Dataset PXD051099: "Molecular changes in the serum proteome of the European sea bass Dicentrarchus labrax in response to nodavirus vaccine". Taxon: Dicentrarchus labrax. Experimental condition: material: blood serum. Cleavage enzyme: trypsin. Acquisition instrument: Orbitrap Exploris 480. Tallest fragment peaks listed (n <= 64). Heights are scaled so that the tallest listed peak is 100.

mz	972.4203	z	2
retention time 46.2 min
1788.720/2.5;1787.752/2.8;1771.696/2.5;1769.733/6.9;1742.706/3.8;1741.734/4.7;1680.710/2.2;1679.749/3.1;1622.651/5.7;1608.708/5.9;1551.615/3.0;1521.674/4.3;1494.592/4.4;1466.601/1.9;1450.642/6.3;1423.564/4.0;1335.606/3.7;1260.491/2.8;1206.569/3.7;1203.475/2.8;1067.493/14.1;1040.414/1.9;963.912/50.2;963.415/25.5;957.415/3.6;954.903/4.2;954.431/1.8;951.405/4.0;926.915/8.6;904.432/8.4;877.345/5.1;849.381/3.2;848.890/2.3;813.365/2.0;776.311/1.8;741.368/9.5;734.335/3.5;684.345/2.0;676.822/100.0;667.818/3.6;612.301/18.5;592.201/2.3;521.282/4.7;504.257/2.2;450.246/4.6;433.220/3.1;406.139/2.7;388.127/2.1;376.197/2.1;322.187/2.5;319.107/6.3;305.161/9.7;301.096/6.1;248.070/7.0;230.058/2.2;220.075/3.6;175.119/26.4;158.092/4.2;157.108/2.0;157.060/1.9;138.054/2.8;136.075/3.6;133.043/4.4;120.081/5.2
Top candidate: C[Carbamidomethyl]SASADERYYGYAGAFR
Certainty: 99%
PTMs: carbamidomethylation on C1
Theoretical neutral mass: 1942.8268 Da
Intensity explained: 91%
Backbone bonds with an ion: 15 of 16
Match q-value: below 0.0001
Residues whose order the peaks leave open: C1-S2
Ions assigned:
ion	m/z
immonium F	120.081
a1	133.043
immonium Y	136.075
y1-H2O	157.108
y1-NH3	158.092
y1	175.119
a2	220.075
b2-H2O	230.058
b2	248.070
b3-H2O	301.096
y2-NH3	305.161
b3	319.107
y2	322.187
y3-NH3	376.197
b4-H2O	388.127
b4	406.139
y4-NH3	433.220
y4	450.246
y5-NH3	504.257
y5	521.282
b6	592.201
y10++	612.301
y11-H2O++	667.818
y11++	676.822
y6	684.345
y12++	734.335
y7	741.368
b14++	776.311
y14++	813.365
y15++	848.890
b8	877.345
y8	904.432
precursor-H2O++	963.415
precursor-NH3++	963.912
b9	1040.414
y9	1067.493
b10	1203.475
y10-NH3	1206.569
b11	1260.491
y11-NH3	1335.606
b12	1423.564
y12-NH3	1450.642
a13	1466.601
b13	1494.592
y13-NH3	1521.674
b14	1551.615
y14-NH3	1608.708
b15	1622.651
y15-NH3	1679.749
a16	1741.734
b16	1769.733